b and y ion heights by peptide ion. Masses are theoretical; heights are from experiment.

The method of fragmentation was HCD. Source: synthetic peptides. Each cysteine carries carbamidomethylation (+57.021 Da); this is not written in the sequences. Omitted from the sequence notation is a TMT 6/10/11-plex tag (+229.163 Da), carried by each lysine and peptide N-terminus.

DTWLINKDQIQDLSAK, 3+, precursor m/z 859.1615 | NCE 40
[345.197 63] = b1
[376.276 81] = y1
[446.245 44] = b2
[447.313 30] = y2
[534.345 45] = y3
[632.324 61] = b3
[647.429 59] = y4
[665.400 8] = b7++
[722.914 63] = b8++
[745.408 71] = b4
[762.456 26] = y5
[786.943 25] = b9++
[843.485 8] = b10++
[858.492 35] = b5
[859.496 100] = y11++
[890.514 31] = y6
[907.514 7] = b11++
[916.038 7] = y12++
[965.028 24] = b12++
[972.535 18] = b6
[1003.599 12] = y7
[1100.604 10] = b15++
[1116.144 5] = y15++
[1131.657 16] = y8
[1246.684 10] = y9
[1444.820 4] = b8

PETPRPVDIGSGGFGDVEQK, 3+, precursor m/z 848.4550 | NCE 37
[376.276 61] = y1
[405.737 16] = b5++
[456.266 31] = b2
[504.334 41] = y2
[557.313 26] = b3
[561.311 100] = b8++
[617.853 3] = b9++
[633.377 37] = y3
[646.364 4] = b10++
[689.880 5] = b11++
[718.391 12] = b12++
[732.445 44] = y4
[746.901 8] = b13++
[810.467 6] = b5
[820.436 6] = b14++
[847.472 12] = y5
[848.946 24] = b15++
[904.494 20] = y6
[906.460 46] = b16++
[955.994 7] = b17++
[994.026 7] = y17++
[1020.515 11] = b18++
[1044.550 8] = y18++
[1051.562 4] = y7
[1108.584 7] = y8
[1121.615 14] = b8
[1165.605 7] = y9
[1252.637 4] = y10
[1309.659 6] = y11
[1422.743 12] = y12

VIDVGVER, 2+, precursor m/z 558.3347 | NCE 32
[175.119 31] = y1
[304.162 1] = y2
[329.239 14] = b1
[442.323 6] = b2
[460.251 4] = y4
[557.350 88] = b3
[559.320 100] = y5
[656.418 9] = b4
[674.347 8] = y6
[713.440 34] = b5
[787.431 24] = y7
[812.508 22] = b6
[941.551 24] = b7

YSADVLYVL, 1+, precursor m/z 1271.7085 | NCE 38
[231.170 5] = y2
[393.234 17] = b1
[394.234 7] = y3
[480.266 13] = b2
[551.303 6] = b3
[666.330 100] = b4
[765.398 26] = b5
[878.482 13] = b6
[879.482 24] = y8
[1041.545 2] = b7

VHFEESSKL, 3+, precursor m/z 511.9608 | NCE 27
[132.102 4] = y1
[233.652 9] = b2++
[288.700 1] = y3++
[307.187 24] = b3++
[329.239 6] = b1
[332.216 2] = y4++
[371.708 100] = b4++
[396.737 2] = y5++
[436.229 99] = b5++
[461.258 2] = y6++
[466.298 71] = b2
[479.745 40] = b6++
[489.360 31] = y2
[523.261 6] = b7++
[534.792 5] = y7++
[576.392 41] = y3
[603.322 1] = y8++
[613.366 13] = b3
[663.424 58] = y4
[742.409 8] = b4
[792.466 41] = y5
[871.451 4] = b5
[921.509 12] = y6
[1068.578 1] = y7

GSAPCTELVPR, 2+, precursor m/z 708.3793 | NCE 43
[175.119 43] = y1
[272.172 76] = y2
[287.192 25] = b1
[371.240 15] = y3
[374.224 49] = b2
[445.261 100] = b3
[484.324 49] = y4
[613.367 8] = y5
[702.344 24] = b5
[714.414 10] = y6
[803.392 23] = b6
[874.445 8] = y7
[932.435 96] = b7
[971.498 39] = y8
[1042.535 12] = y9
[1045.519 30] = b8
[1144.587 5] = b9

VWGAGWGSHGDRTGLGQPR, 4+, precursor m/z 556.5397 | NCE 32
[175.119 3] = y1
[272.172 2] = y2
[329.239 8] = b1
[398.543 19] = y11+++
[427.553 9] = y12+++
[442.757 7] = y8++
[446.560 20] = y13+++
[457.252 4] = y4
[499.251 2] = b12+++
[500.270 5] = y9++
[508.587 13] = y14+++
[515.318 4] = b2
[527.594 20] = y15+++
[528.781 34] = y10++
[551.941 2] = b14+++
[572.339 27] = b3
[584.298 2] = b9++
[597.310 33] = y11++
[632.307 4] = y18+++
[640.826 25] = y12++
[643.377 16] = b4
[651.329 3] = b17+++
[669.337 100] = y13++
[700.398 44] = b5
[728.405 2] = y7
[762.377 10] = y14++
[790.887 15] = y15++
[826.406 2] = y16++
[854.917 2] = y17++
[886.477 2] = b6
[943.499 3] = b7
[947.956 1] = y18++
[1030.531 3] = b8

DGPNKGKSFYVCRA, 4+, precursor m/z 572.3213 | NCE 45
[246.156 9] = y2
[345.197 100] = b1
[402.219 37] = b2
[406.187 9] = y3
[462.289 10] = b7+++
[491.299 19] = b8+++
[505.255 10] = y4
[514.300 8] = b6++
[540.322 22] = b9+++
[594.677 10] = b10+++
[613.314 13] = b4
[630.342 11] = y8++
[648.029 9] = y13+++
[658.853 10] = y9++
[668.318 15] = y5
[681.043 7] = b12+++
[815.387 11] = y6
[902.419 13] = y7

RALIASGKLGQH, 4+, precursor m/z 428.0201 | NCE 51
[156.077 100] = y1
[193.639 21] = b1++
[229.158 9] = b2++
[285.700 7] = b3++
[342.242 6] = b4++
[377.760 5] = b5++
[386.271 9] = b1
[419.280 1] = b8+++
[421.276 3] = b6++
[449.787 3] = b7++
[457.308 5] = b2
[570.393 6] = b3
[628.416 2] = b8++
[683.477 2] = b4
[754.514 2] = b5
[898.567 4] = b7

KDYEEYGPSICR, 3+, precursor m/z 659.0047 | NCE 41
[175.119 44] = y1
[294.218 5] = b1++
[316.663 4] = y5++
[335.150 9] = y2
[351.731 100] = b2++
[433.263 10] = b3++
[448.234 5] = y3
[497.784 37] = b4++
[535.266 11] = y4
[562.305 56] = b5++
[587.428 3] = b1
[632.318 17] = y5
[643.837 24] = b6++
[672.348 49] = b7++
[689.340 32] = y6
[702.455 9] = b2
[720.874 4] = b8++
[764.390 10] = b9++
[852.403 26] = y7
[900.948 5] = b11++
[981.446 19] = y8
[994.561 6] = b4
[1110.488 7] = y9
[1123.604 7] = b5
[1273.552 19] = y10
[1286.667 2] = b6
[1343.688 4] = b7
[1388.579 7] = y11

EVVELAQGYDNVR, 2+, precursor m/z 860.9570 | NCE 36
[175.119 45] = y1
[274.187 10] = y2
[359.213 100] = b1
[388.230 91] = y3
[458.281 63] = b2
[503.257 7] = y4
[557.350 41] = b3
[666.321 3] = y5
[686.392 81] = b4
[723.342 15] = y6
[799.476 43] = b5
[851.401 8] = y7
[870.513 31] = b6
[922.438 21] = y8
[998.572 11] = b7
[1035.522 26] = y9
[1055.593 9] = b8
[1164.564 20] = y10
[1218.657 2] = b9
[1263.633 24] = y11
[1333.684 6] = b10
[1362.701 20] = y12
[1447.727 2] = b11
[1546.795 5] = b12